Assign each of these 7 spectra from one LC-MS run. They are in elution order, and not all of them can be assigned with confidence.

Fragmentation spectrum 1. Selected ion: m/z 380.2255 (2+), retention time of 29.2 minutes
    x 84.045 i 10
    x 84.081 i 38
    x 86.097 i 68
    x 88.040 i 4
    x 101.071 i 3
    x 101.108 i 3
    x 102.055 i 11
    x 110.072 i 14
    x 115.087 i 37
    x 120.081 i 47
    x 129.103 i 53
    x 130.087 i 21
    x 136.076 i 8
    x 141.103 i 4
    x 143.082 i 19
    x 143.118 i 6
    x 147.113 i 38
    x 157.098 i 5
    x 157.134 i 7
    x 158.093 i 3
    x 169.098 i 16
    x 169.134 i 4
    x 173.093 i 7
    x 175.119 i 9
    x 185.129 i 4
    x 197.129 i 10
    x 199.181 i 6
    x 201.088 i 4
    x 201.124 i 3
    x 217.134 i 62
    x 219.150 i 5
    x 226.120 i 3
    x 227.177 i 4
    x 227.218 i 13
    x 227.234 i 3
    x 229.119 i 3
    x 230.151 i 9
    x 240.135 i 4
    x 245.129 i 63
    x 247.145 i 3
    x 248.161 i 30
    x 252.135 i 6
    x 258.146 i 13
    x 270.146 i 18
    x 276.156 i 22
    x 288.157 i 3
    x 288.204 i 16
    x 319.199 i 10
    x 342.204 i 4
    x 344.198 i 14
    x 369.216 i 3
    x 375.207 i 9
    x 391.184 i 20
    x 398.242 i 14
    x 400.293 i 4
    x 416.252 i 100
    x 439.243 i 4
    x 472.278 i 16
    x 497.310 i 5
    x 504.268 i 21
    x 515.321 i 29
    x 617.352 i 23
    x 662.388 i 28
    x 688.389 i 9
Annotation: 147.113 y1+ +K, 248.161 y2+ +T, 319.199 y3+ +A, 416.252 y4+ +P, 515.321 y5+ +V, 662.388 y6+ +F, 245.129 b2+ +PF, 344.198 b3+ +V, 129.103 y1-H2O+, 130.087 y1-NH3+, 230.151 y2-H2O+, 398.242 y4-H2O+, 497.310 y5-H2O+, 217.134 a2+, 141.103 int. PA-CO, 169.098 int. PA, 169.134 int. VP-CO, 173.093 int. AT, 197.129 int. VP, 219.150 int. FV-CO, 247.145 int. FV, 252.135 int. PAT-H2O, 270.146 int. PAT, 369.216 int. VPAT, 84.081 imm. K-NH3, 101.108 imm. K, 120.081 imm. F
Assignment: PFVPATK
Chance of being right: 99%

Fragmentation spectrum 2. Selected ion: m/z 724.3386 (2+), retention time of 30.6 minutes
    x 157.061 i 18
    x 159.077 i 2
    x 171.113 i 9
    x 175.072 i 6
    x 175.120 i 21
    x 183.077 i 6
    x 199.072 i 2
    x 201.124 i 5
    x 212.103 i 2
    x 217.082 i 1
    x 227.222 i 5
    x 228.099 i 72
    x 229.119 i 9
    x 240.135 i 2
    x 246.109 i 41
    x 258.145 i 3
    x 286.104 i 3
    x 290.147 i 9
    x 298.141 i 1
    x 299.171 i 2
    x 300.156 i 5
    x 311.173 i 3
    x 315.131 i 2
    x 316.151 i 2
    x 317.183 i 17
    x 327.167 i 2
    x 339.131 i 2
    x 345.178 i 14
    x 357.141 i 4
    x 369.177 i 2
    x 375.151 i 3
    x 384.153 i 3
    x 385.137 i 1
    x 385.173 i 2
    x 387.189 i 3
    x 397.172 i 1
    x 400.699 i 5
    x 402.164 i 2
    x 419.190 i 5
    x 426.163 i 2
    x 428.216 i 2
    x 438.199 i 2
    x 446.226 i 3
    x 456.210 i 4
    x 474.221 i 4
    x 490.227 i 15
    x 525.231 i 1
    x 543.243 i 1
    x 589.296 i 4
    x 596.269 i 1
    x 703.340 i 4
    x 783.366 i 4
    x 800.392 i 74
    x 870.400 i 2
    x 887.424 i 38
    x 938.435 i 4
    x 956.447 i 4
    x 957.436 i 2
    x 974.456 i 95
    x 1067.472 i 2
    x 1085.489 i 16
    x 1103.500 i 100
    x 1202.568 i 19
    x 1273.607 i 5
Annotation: 175.120 y1+ +R, 290.147 y2+ +D, 419.190 y3+ +E, 490.227 y4+ +A, 589.296 y5+ +V, 703.340 y6+ +N, 800.392 y7+ +P, 400.699 y7++, 887.424 y8+ +S, 974.456 y9+ +S, 1103.500 y10+ +E, 1202.568 y11+ +V, 1273.607 y12+ +A, 175.072 b2+ +SS, 246.109 b3+ +A, 345.178 b4+ +V, 474.221 b5+ +E, 402.164 y3-NH3+, 783.366 y7-NH3+, 870.400 y8-NH3+, 956.447 y9-H2O+, 957.436 y9-NH3+, 1085.489 y10-H2O+, 157.061 b2-H2O+, 228.099 b3-H2O+, 327.167 b4-H2O+, 456.210 b5-H2O+, 543.243 b6-H2O+, 317.183 a4+, 446.226 a5+, 159.077 int. SA, 171.113 int. AV, 199.072 int. ES-H2O, 201.124 int. VE-CO, 212.103 int. PN, 217.082 int. ES, 229.119 int. VE, 240.135 int. SAV-H2O, 258.145 int. SAV, 298.141 int. VES-H2O, 300.156 int. AVE, 311.173 int. PNV, 316.151 int. VES, 387.189 int. SAVE
Assignment: SSAVESSPNVAEDR
Chance of being right: 99%

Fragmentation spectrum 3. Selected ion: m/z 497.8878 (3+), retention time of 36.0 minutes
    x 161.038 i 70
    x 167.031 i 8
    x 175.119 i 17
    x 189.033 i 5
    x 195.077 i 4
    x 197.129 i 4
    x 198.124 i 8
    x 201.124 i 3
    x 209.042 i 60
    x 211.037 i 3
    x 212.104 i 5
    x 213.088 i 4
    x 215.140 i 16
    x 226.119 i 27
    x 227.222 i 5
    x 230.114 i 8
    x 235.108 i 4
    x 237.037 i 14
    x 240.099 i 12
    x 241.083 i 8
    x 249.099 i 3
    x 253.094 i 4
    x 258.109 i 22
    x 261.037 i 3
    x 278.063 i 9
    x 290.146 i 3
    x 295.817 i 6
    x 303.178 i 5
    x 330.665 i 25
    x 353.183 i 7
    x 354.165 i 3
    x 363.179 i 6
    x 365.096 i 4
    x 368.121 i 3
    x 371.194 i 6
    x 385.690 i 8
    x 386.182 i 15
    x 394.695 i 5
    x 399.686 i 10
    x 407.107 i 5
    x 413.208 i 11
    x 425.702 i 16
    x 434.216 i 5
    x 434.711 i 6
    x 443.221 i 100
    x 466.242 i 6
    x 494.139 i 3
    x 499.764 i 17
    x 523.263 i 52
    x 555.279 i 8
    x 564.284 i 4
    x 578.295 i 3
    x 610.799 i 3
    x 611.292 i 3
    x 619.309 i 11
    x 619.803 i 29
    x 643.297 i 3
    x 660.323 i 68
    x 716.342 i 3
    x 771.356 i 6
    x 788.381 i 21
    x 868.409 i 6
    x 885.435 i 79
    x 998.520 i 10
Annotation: 175.119 y1+ +R, 303.178 y2+ +Q, 466.242 y3+ +Y, 523.263 y4+ +G, 660.323 y5+ +H, 330.665 y5++, 788.381 y6+ +Q, 394.695 y6++, 885.435 y7+ +P, 443.221 y7++, 998.520 y8+ +L, 499.764 y8++, 564.284 y9++ +E, 237.037 b2+ +SC[+45.9877], 365.096 b3+ +Q, 494.139 b4+ +E, 643.297 y5-NH3+, 771.356 y6-NH3+, 386.182 y6-NH3++, 868.409 y7-NH3+, 434.711 y7-NH3++, 555.279 y9-H2O++, 619.309 y10-H2O++, 619.803 y10-NH3++, 209.042 a2+, 198.124 int. PQ-CO, 226.119 int. PQ, 230.114 int. QE-CO, 240.099 int. QE-H2O, 258.109 int. QE, 278.063 int. C[+45.9877]Q, 353.183 int. QEL-H2O, 363.179 int. PQH, 371.194 int. QEL, 407.107 int. C[+45.9877]QE
Assignment: SC[+45.9877]QELPQHGYQR
Chance of being right: 90%

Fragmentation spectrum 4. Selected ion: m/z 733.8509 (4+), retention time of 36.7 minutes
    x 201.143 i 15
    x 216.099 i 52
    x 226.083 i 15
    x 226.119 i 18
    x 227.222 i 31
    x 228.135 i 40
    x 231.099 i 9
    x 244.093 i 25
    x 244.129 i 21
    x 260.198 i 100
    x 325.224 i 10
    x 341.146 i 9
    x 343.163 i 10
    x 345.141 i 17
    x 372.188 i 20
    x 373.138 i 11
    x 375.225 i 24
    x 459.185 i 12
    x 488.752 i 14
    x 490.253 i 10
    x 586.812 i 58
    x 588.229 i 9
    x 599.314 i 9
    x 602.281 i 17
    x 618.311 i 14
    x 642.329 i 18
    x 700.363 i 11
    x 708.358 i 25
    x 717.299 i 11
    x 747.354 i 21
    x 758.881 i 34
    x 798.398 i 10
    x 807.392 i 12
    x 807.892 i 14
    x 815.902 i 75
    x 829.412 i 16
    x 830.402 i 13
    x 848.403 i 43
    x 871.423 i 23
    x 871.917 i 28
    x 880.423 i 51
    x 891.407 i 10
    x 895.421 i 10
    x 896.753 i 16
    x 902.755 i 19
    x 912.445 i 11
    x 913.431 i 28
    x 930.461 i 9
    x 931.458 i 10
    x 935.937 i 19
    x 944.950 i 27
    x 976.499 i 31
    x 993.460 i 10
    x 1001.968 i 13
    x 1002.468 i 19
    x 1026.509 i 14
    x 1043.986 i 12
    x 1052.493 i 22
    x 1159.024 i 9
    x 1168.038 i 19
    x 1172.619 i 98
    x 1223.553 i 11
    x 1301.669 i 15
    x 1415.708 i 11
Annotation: 260.198 y2+ +LK, 375.225 y3+ +D, 490.253 y4+ +D, 618.311 y5+ +Q, 747.354 y6+ +E, 848.403 y7+ +T, 976.499 y8+ +K, 488.752 y8++, 1172.619 y10+ +PV, 586.812 y10++, 1301.669 y11+ +E, 1415.708 y12+ +N, 708.358 y12++, 758.881 y13++ +T, 815.902 y14++ +N, 880.423 y15++ +E, 944.950 y16++ +E, 1001.968 y17++ +N, 1052.493 y18++ +T, 228.135 b2+ +NI, 343.163 b3+ +N[+0.9840], 599.314 b5+ +KQ, 700.363 b6+ +T, 829.412 b7+ +E, 930.461 b8+ +T, 642.329 y11-H2O++, 807.392 y14-NH3++, 871.423 y15-H2O++, 871.917 y15-NH3++, 935.937 y16-H2O++, 993.460 y17-NH3++, 1043.986 y18-NH3++, 1159.024 y20-NH3++, 912.445 b8-H2O+, 913.431 b8-NH3+, 216.099 int. TN, 226.083 int. NE-H2O, 231.099 int. TE, 244.093 int. NE, 244.129 int. N[+0.9840]K, 325.224 int. PVK, 341.146 int. NEP, 345.141 int. ETN, 372.188 int. N[+0.9840]KQ, 373.138 int. NEE, 459.185 int. ENTN, 807.892 y14-NH3++ 13C, 931.458 b8+ 13C, 1002.468 y17++ 13C
Assignment: NIN[+0.9840]KQTETNEENTNEPVKTEQDDLK
Chance of being right: 90%
Alternatives: NINKQ[+0.9840]TETNEENTNEPVKTEQDDLK (5%)
The peaks do not settle the modification site.

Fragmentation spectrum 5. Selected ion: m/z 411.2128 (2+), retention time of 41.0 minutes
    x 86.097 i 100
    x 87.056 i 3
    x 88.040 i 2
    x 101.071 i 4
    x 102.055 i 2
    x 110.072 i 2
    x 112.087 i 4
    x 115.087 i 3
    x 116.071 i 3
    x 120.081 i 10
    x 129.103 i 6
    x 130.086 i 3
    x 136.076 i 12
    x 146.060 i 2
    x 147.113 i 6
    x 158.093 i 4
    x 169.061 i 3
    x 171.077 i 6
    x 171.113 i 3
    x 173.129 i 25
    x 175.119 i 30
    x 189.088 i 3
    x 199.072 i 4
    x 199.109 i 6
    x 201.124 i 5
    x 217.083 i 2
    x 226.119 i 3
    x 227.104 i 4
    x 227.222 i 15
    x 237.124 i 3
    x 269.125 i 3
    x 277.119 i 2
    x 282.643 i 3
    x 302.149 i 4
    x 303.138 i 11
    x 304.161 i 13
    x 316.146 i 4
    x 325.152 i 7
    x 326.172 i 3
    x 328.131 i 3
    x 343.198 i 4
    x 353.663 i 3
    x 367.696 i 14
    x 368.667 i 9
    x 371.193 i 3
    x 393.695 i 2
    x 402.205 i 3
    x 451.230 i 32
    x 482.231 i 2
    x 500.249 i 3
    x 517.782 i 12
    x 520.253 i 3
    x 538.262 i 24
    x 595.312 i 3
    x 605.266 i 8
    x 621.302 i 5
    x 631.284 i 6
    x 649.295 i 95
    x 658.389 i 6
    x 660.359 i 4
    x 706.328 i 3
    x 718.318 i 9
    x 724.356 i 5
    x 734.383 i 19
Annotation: 175.119 y1+ +R, 304.161 y2+ +E, 451.230 y3+ +F, 538.262 y4+ +S, 621.302 y5+ +T[-18.0106], 734.383 y6+ +L, 367.696 y6++, 201.124 b2+ +SL, 371.193 b4+ +T[-18.0106]S, 158.093 y1-NH3+, 520.253 y4-H2O+, 302.149 y5-H2O++, 500.249 b5-H2O+, 173.129 a2+, 343.198 a4+, 402.205 parent-H2O++, 171.077 int. T[-18.0106]S, 277.119 int. FE, 86.097 imm. L/I, 102.055 imm. E, 112.087 imm. R-NH3, 120.081 imm. F
Assignment: SLT[-18.0106]SFER
Chance of being right: 90%

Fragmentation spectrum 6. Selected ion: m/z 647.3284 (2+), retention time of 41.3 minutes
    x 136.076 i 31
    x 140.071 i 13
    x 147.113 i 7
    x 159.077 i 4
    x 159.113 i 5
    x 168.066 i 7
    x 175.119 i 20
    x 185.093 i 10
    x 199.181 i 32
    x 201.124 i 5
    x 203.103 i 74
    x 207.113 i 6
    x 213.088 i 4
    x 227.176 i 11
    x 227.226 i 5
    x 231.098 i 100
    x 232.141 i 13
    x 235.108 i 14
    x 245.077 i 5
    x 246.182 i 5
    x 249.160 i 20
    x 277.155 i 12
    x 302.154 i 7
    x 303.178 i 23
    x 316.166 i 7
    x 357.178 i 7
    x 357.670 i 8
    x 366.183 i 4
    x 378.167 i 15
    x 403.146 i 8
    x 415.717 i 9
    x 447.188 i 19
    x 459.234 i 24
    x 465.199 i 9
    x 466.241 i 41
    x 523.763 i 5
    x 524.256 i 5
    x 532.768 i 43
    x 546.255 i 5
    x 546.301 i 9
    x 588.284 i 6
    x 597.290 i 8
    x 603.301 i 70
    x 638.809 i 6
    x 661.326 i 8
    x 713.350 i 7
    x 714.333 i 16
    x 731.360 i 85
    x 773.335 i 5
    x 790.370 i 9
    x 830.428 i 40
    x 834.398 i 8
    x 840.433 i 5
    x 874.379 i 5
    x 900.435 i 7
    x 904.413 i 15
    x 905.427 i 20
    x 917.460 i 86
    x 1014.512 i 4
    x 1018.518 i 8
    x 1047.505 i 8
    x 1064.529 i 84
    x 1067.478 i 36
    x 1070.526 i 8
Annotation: 175.119 y1+ +R, 546.301 y5+, 661.326 y6+ +D, 790.370 y7+ +E, 904.413 y8+ +N, 1067.478 y9+ +Y, 227.176 b2+ +II, 199.181 a2+, 638.809 parent-NH3++, 136.076 imm. Y
Assignment: IIYNEDNGVTR
Chance of being right: 90%

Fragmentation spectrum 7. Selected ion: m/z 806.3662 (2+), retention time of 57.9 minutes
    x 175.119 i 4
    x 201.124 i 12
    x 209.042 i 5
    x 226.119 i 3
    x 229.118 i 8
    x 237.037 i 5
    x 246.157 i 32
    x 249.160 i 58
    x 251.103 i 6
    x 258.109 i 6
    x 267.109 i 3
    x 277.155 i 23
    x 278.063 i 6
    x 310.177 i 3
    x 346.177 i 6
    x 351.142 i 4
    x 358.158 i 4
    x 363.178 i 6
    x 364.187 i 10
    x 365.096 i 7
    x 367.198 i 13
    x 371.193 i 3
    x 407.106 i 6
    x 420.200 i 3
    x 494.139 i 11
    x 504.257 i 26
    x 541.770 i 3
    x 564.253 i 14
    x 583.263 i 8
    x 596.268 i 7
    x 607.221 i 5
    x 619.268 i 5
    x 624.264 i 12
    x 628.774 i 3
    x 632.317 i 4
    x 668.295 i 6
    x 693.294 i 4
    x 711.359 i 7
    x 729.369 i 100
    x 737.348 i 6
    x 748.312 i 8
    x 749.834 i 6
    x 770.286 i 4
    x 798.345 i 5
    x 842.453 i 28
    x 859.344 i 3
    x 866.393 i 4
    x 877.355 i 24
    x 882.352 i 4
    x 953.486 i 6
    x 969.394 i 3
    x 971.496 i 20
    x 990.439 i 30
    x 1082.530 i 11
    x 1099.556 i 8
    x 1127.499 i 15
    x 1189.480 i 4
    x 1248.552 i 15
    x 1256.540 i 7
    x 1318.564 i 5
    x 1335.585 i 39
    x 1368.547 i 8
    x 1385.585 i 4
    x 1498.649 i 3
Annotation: 310.177 y2+ +YK, 367.198 y3+ +G, 504.257 y4+ +H, 632.317 y5+ +Q, 729.369 y6+ +P, 842.453 y7+ +L, 971.496 y8+ +E, 1099.556 y9+ +Q, 1248.552 y10+ +C[+45.9877], 1335.585 y11+ +S, 668.295 y11++, 1498.649 y12+ +Y, 749.834 y12++, 277.155 b2+ +LY, 364.187 b3+ +S, 770.286 b6+ +C[+45.9877]QE, 953.486 y8-H2O+, 1082.530 y9-NH3+, 541.770 y9-NH3++, 1318.564 y11-NH3+, 346.177 b3-H2O+, 249.160 a2+, 209.042 int. SC[+45.9877]-CO, 226.119 int. PQ, 237.037 int. SC[+45.9877], 251.103 int. YS, 258.109 int. QE, 278.063 int. C[+45.9877]Q, 363.178 int. PQH, 365.096 int. SC[+45.9877]Q, 371.193 int. QEL, 407.106 int. C[+45.9877]QE, 420.200 int. PQHG, 494.139 int. SC[+45.9877]QE, 583.263 int. PQHGY
Assignment: LYSC[+45.9877]QELPQHGYK
Chance of being right: 40%

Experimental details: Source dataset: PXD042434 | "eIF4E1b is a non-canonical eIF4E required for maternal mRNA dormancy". The sample comes from Danio rerio. Proteins were proteolysed with trypsin. Acquired with HCD fragmentation.